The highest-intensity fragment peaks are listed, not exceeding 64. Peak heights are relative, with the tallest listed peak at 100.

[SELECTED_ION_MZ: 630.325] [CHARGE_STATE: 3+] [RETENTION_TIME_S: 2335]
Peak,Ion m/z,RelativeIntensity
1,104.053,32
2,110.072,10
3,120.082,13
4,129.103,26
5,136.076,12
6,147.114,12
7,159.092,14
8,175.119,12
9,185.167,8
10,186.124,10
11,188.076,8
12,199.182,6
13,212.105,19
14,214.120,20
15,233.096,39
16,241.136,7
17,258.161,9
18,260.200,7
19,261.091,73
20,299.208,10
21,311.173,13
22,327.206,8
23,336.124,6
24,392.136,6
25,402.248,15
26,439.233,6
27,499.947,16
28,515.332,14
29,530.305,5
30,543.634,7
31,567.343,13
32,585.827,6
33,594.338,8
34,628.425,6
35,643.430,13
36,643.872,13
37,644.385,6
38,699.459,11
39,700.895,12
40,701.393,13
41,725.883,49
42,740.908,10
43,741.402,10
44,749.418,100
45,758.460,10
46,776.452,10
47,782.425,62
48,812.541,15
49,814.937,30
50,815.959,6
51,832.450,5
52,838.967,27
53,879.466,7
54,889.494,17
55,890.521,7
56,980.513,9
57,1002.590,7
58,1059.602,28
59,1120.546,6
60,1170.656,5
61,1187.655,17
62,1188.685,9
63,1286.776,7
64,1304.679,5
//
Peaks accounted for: 104.053 Imm-M | 175.119 y1 | 186.124 int. NV-CO | 212.105 int. PN | 214.120 int. NV | 233.096 a2 | 261.091 b2 | 299.208 int. KIG | 311.173 int. PNV | 392.136 b3 | 402.248 y4 | 439.233 int. PNVQ | 499.947 y14+++ | 515.332 y5 | 530.305 y10++ | 585.827 y11-NH3++ | 594.338 y11++ | 643.430 y6 | 643.872 y12++ | 700.895 y13++ | 701.393 y13++ M+1 | 740.908 y14-NH3++ | 749.418 y14++ | 758.460 y7 | 814.937 y15++ | 879.466 y16++ | 889.494 y8 | 1002.590 y9 | 1059.602 y10 | 1170.656 y11-NH3 | 1187.655 y11
ID: MEMPNVQGLMDKIGVAR
Est. probability: 0.50
Other candidates: MEMPNVQGLMDKLGVAR, probability 0.50
Measured neutral mass: 1887.953 Da

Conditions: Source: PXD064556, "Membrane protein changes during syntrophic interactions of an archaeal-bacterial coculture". Species listed for the study: Nitratidesulfovibrio vulgaris str. Hildenborough and Methanococcus maripaludis S2. Sample details: material: whole cells; medium: CCMA medium, anaerobic, 37 °C; time: stationary phase. The protease here was trypsin. Mass spectrometer Orbitrap Exploris 480, fragmentation HCD.